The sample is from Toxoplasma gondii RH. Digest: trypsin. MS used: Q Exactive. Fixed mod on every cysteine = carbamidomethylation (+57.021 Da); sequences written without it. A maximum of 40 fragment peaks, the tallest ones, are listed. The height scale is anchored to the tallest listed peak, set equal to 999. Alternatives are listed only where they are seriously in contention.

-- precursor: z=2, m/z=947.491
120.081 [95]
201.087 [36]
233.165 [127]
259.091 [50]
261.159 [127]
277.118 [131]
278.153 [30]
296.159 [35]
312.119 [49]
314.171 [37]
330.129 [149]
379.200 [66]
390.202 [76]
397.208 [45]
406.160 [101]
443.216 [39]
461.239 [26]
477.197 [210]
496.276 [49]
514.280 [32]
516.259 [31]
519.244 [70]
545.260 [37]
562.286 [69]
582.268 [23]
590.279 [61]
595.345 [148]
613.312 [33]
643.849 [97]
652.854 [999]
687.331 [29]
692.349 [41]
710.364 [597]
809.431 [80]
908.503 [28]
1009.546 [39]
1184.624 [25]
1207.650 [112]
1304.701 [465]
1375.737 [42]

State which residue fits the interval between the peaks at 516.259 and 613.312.
The gap comes to 97.053. The residue that fits is proline (P), residue mass 97.053.

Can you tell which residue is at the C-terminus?
Lysine [K].

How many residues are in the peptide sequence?
The peptide has 17 residues.

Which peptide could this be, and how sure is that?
{"IFEEAPPTTVVPPHTMK": 0.99}

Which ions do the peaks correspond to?
120.081 immonium F; 201.087 internal EA; 233.165 a2; 259.091 internal EE; 261.159 b2; 277.118 internal FE; 278.153 y2; 296.159 internal PPT; 312.119 internal EEA-H2O; 330.129 internal EEA; 379.200 y3; 390.202 b3; 397.208 internal PPTT; 406.160 internal FEE; 477.197 internal FEEA; 496.276 y9-H2O²⁺; 516.259 y4; 519.244 b4; 562.286 a5; 590.279 b5; 595.345 internal PPTTVV; 613.312 y5; 643.849 y12-H2O²⁺; 652.854 y12²⁺; 687.331 b6; 692.349 y6-H2O; 710.364 y6; 809.431 y7; 908.503 y8; 1009.546 y9; 1184.624 b11; 1207.650 y11; 1304.701 y12; 1375.737 y13

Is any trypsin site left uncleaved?
No, none.

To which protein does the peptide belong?
Acetyl-CoA carboxylase ACC1 (TGVEG_221320, B9QH60), residues 603 to 619 (other genes whose proteins hold it: 1).